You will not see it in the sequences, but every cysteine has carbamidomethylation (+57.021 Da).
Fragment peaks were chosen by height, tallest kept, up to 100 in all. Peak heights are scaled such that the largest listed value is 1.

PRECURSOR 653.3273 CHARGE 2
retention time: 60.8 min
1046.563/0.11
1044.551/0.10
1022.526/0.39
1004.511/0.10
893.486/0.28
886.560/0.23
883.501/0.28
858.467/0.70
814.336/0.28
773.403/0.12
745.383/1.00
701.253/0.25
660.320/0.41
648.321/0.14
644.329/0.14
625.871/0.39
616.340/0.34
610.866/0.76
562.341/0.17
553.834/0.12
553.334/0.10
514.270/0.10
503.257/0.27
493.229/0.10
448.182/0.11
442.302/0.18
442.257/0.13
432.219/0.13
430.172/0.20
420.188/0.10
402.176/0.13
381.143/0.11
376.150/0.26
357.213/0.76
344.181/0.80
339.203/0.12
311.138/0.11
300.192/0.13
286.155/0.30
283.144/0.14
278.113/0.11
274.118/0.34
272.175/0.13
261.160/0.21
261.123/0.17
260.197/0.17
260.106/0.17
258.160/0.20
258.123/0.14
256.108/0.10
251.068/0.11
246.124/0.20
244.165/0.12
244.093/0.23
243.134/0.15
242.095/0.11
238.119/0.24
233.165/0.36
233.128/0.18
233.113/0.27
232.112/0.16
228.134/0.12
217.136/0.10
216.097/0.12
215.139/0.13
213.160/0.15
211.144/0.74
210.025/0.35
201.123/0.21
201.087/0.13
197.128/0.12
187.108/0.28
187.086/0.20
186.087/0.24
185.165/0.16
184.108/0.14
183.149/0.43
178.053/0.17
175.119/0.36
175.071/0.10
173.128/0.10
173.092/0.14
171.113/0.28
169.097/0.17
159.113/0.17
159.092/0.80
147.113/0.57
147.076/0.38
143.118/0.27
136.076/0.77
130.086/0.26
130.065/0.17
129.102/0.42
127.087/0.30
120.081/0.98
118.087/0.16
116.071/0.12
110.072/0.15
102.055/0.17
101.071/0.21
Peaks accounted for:
  745.383 y6
  159.092 immonium W
  858.467 y7
  147.076 a2
  175.119 y1
  616.340 y5
  503.257 y4
  244.093 b3-H2O
  101.071 immonium Q
  430.172 b4-H2O
  102.055 immonium E
  432.219 y3
  448.182 b4
  1044.551 y8
  175.071 b2
  420.188 a4
First choice: SSSWIELAQER (0.99)
PTMs: none
Calculated monoisotopic mass: 1304.6361 Da
Precursor mass error: +3.0 ppm
Explained intensity: 21%
Backbone bonds with an ion: 8 of 10
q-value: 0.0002
Source protein: Deoxyribonuclease TATDN1 (PLOB_00013640, A0ABN8NG55)
Taxon: Porites lobata
Measured neutral mass: 1304.640 Da
Order not shown by the fragments: Q9-E10

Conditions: Derived from Porites lobata. Enzyme: trypsin. Precursors were fragmented using HCD; instrument: Q Exactive.